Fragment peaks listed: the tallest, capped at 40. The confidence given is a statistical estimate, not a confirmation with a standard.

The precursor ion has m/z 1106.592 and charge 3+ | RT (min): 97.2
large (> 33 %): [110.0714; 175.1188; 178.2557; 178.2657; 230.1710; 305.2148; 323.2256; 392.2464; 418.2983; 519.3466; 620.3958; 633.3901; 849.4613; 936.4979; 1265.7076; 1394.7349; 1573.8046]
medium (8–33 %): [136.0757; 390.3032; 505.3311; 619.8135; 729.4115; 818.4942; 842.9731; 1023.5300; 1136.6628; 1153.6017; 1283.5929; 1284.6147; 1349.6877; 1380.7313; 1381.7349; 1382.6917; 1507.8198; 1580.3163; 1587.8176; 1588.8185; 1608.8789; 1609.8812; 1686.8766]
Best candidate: (tmtpro)-SLQTDSSNTDTALATLEEALSEK(tmtpro)ER, good, 90%
Modified residues: a TMTpro tag on the N-terminus and a TMTpro tag on K23
Bonds covered: 12 of 24
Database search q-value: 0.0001
Residues whose order the peaks leave open: T4-D5, N8-A14, A19-E24
Peak annotations: [(175.1188, "y1"), (305.2148, "cleaved tag"), (392.2464, "b1"), (505.3311, "b2"), (633.3901, "b3"), (849.4613, "b5"), (936.4979, "b6"), (1023.5300, "b7"), (1136.6628, "y7"), (1265.7076, "y8"), (1394.7349, "y9"), (1507.8198, "y10"), (1608.8789, "y11"), (1609.8812, "y11 isotope")]

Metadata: organism=Mus musculus. Recorded for this sample: material: heart. Enzyme used for proteolysis: trypsin. Peptides were fragmented with HCD and the spectra were recorded on Orbitrap Fusion Lumos.